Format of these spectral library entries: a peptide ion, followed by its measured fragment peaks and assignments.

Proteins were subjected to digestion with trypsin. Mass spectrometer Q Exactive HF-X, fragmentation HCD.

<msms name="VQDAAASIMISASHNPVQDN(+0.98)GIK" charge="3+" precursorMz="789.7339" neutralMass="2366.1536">
<masses>186.126 214.122 1077.077 829.991 228.138 829.491 680.405 1047.620 1070.536 911.524 1076.578 737.451 736.949 1175.681 117.104 169.100 343.166 332.115 211.111 911.023 941.984 317.223 977.501 990.600 906.464 586.377 871.463 644.887 141.104 579.834 1033.561 432.251 1360.811 402.251 1359.809 244.096 175.121 301.155 1288.771 806.403 685.445 976.045 203.069 1367.680 370.215 545.222 1013.024 416.184 756.492 127.088 349.156 524.315 1068.071 303.182 186.090 299.177 1033.058 750.713 975.548 258.113 800.980 985.504 821.484 515.337 1209.602 579.340 398.172 588.341 147.115 680.276 792.468 1122.577 329.150 369.143 101.073 414.200 284.127 136.078 740.883 1126.546 495.179 547.278 441.166 862.949 511.261 684.335 675.346 483.301 903.004 1126.059 1061.534 197.095 820.983 315.134 194.084 967.039 660.306 245.079 332.167 386.165</masses>
<heights>100 41 30 28 24 21 20 20 19 17 15 14 14 13 13 12 11 11 11 11 10 10 9 9 9 8 8 8 8 8 7 7 7 7 7 7 6 6 6 6 6 6 6 5 5 5 5 5 5 5 5 5 5 5 4 4 4 4 4 4 4 4 4 4 4 4 3 3 3 3 3 3 3 3 3 3 3 3 3 3 3 3 3 3 3 3 3 3 2 2 2 2 2 2 2 2 2 2 2 2</heights>
<label>"" "int(AAA)" "" "" "b2" "" "" "" "y21++" "" "" "" "" "" "" "" "b3" "" "b2-NH3" "" "y18++" "y3" "y19++" "" "y17++" "" "y8" "" "" "" "" "y4" "" "" "" "" "" "int(AAAS)" "" "y15++" "" "" "" "y13" "" "" "y20++" "" "" "" "" "" "" "" "" "" "" "" "" "int(DAA)" "" "y9" "" "" "y11" "" "" "" "y1" "" "" "y10" "int(DAAA)" "" "imm Q" "b4" "" "" "y14++" "" "" "y5" "" "y16++" "" "y13++" "y6" "" "" "y22-NH3++" "y21-H2O++" "" "" "int(QDA)" "" "" "" "" "int(SIM)" ""</label>
</msms>
P(correct): 99%

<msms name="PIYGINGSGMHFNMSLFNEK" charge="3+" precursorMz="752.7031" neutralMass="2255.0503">
<masses>183.152 652.314 211.147 173.131 1023.478 217.137 651.814 1031.571 1059.496 245.132 359.176 941.947 856.890 360.164 136.078 1303.623 120.083 1030.565 201.126 350.155 1058.496 322.159 147.115 781.383 634.313 1056.581 390.204 957.513 1206.564 537.275 129.104 1155.649 945.454 688.428 262.145 110.073 431.236 1129.548 449.224 944.446 442.283 1014.969 982.477 377.173 799.871 643.801 737.394 1304.609 249.163 1302.622 374.213 1266.617 1080.019 130.088 258.148 645.824 842.486 247.077 300.930 1205.569 373.178 159.094 555.368 276.159 522.237 861.493 1042.486 992.534 643.298 547.278 633.810 494.245 240.138 913.433 848.383 650.363 868.443 734.400 1014.474 637.870 334.179 564.283 1005.522 819.483 1064.526 933.440 917.410 762.336 638.362 104.055 143.120 705.400 516.308 263.144 771.447 445.254 515.788 305.134 101.073 244.097</masses>
<heights>100 57 45 37 34 23 20 18 18 18 15 15 15 15 15 15 14 14 14 14 13 12 12 11 11 11 10 10 9 9 9 9 8 8 8 8 8 7 7 7 7 7 7 6 6 6 5 5 5 5 5 5 5 5 5 5 5 5 5 4 4 4 4 4 4 4 4 4 4 4 4 4 4 4 4 4 4 3 3 3 3 3 3 3 3 3 3 3 3 3 3 3 3 3 3 3 3 2 2 2</heights>
<label>"a2" "" "b2" "" "y18++" "" "" "" "" "" "" "y17++" "y15++" "" "imm Y" "" "imm F" "" "" "" "" "" "y1" "" "" "" "y3" "" "" "y4" "y1-H2O" "" "" "" "" "imm H" "b4" "y9" "" "" "" "y18-NH3++" "y8" "" "y14++" "" "y6" "" "" "" "b3" "y10" "y19++" "y1-NH3" "y2-H2O" "" "" "" "" "" "y3-NH3" "" "" "y2" "" "" "" "" "" "" "y10++" "" "" "y16++" "y15-NH3++" "y5" "y7" "" "y18-H2O++" "" "int(IYG)" "" "" "" "" "y17-NH3++" "" "" "" "imm M" "" "" "" "" "" "" "" "" "" ""</label>
</msms>
P(correct): 99%

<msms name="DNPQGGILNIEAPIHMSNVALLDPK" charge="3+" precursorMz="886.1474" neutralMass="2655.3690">
<masses>244.169 809.787 226.122 133.088 103.041 1101.619 187.147 230.081 215.142 988.056 1092.596 177.115 717.904 1434.791 931.511 753.425 115.088 1150.666 120.083 226.158 300.931 129.104 804.111 612.833 457.257 1214.685 359.200 1073.098 147.115 453.253 572.287 283.146 340.167 228.138 1191.628 874.485 817.935 1247.590 552.209 147.066 1093.573 101.072 989.040 438.164 1094.553 314.210 344.159 1224.642 615.348 922.487 131.071 993.527 956.539 877.459 680.373 175.121 1087.596 1045.079 514.300 203.123 198.126 465.273 753.917 566.332 880.462 185.057 1157.123 1360.674 682.320 110.073 670.874 235.118 495.188 1174.628 175.098 869.474 966.488 665.303 202.084 1959.026 1044.563 327.132 1214.148 1505.806 143.120 212.069 798.430 243.137 425.254 1459.736 352.192 1634.861 978.530 185.167 923.506 656.402 786.417 1731.908 1165.644 472.281</masses>
<heights>100 46 40 30 29 28 20 18 17 17 15 14 12 12 11 11 11 10 10 10 9 9 9 9 9 8 8 8 7 7 7 7 7 7 7 7 6 6 6 6 6 6 6 6 6 6 6 6 6 5 5 5 5 5 5 5 5 5 5 5 5 5 5 4 4 4 4 4 4 4 4 4 4 4 4 4 4 4 4 4 4 4 4 4 4 4 4 4 4 4 4 4 4 4 4 4 4 3 3 3</heights>
<label>"y2" "y23+++" "int(PQ)" "" "" "y21++" "" "b2" "int(IE-CO)" "y18++" "y21-H2O++" "" "y13++" "y13" "y17++" "y14++" "" "" "" "y2-H2O" "" "y1-H2O" "" "y11++" "" "" "y3" "y20++" "y1" "int(PQGGI)" "" "" "int(NPQ)" "int(LN)" "" "y16++" "y15++" "" "b6-NH3" "" "" "imm Q" "" "b4-NH3" "" "" "" "y11" "" "y17-H2O++" "" "" "y9" "" "" "" "y10" "" "" "" "int(PQ-CO)" "" "" "int(PQGGIL)" "precursor-NH3+++" "" "y22-NH3++" "" "b7" "imm H" "" "" "b5-NH3" "" "" "" "" "b7-NH3" "a2" "" "y19++" "b3" "y23++" "y14" "" "b2-H2O" "" "int(IE)" "" "" "" "y15" "" "" "" "y6" "" "" "y22++" "y4"</label>
</msms>
P(correct): 99%